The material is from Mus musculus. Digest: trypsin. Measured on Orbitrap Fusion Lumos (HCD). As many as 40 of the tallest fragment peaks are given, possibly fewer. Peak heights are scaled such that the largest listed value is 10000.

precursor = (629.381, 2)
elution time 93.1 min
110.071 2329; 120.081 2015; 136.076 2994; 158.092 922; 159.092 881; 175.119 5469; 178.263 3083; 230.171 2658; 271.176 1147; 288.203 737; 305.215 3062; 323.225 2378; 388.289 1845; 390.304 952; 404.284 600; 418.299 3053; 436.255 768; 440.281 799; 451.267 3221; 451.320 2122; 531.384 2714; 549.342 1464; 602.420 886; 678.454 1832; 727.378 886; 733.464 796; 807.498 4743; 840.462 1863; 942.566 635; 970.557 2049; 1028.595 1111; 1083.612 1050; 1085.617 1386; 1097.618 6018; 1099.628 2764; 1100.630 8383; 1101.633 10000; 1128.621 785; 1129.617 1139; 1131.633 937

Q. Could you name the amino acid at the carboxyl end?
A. R = arginine.

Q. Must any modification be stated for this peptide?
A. Yes. Modification(s): a TMTpro tag on the N-terminus.

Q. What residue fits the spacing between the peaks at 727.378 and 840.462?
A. Measured gap 113.084 versus residue mass 113.084: a match to leucine or isoleucine (L/I).

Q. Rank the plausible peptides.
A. (tmtpro)-LLFEYLR
Estimated confidence: confident, 99%

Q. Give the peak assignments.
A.
mz,ion
175.119,y1
807.498,b4
451.267,y3
305.215,tag ion
418.299,b1
136.076,Y immonium
531.384,b2
970.557,b5
120.081,F immonium
840.462,y6
678.454,b3
271.176,y2-NH3
390.304,a1
158.092,y1-NH3
727.378,y5
288.203,y2
942.566,a5